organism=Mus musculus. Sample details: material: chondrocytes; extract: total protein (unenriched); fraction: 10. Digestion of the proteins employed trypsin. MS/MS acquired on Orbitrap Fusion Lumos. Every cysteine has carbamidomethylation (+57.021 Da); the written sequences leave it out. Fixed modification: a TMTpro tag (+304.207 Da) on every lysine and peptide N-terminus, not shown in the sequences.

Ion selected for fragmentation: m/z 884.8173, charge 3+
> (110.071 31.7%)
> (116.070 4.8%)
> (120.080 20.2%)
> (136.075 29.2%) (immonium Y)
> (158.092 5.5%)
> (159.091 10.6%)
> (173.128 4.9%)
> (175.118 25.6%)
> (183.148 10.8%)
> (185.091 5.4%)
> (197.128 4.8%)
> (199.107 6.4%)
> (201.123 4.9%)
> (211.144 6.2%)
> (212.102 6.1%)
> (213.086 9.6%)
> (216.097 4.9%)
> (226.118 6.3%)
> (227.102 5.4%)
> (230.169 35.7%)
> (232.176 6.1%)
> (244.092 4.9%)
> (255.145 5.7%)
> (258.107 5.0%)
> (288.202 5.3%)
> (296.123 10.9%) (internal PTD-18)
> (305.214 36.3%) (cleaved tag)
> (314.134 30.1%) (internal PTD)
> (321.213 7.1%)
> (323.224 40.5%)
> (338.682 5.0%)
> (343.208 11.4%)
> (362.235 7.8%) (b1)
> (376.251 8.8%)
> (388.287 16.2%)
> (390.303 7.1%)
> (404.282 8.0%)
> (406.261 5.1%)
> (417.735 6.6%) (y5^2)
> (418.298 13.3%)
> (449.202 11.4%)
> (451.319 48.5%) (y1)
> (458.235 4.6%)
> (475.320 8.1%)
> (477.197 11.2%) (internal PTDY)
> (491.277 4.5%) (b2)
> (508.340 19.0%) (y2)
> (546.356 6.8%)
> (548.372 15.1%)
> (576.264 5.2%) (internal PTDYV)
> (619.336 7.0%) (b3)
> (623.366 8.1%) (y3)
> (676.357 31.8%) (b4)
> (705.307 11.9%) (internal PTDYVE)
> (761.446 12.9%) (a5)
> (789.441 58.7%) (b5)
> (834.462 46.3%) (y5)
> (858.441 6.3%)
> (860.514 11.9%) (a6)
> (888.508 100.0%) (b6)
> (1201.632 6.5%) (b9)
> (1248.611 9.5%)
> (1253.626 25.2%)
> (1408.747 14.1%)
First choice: GEQGLVPTDYVEILPNDGK - 99%
Mods: only the fixed ones | Molecular formula: C106[13C]14H192N24[15N]4O38 | Error: -0.1 ppm | Backbone bonds with an ion: 11 of 18 | Residues whose order the peaks leave open: P7-D9, Y10-L14, P15-N16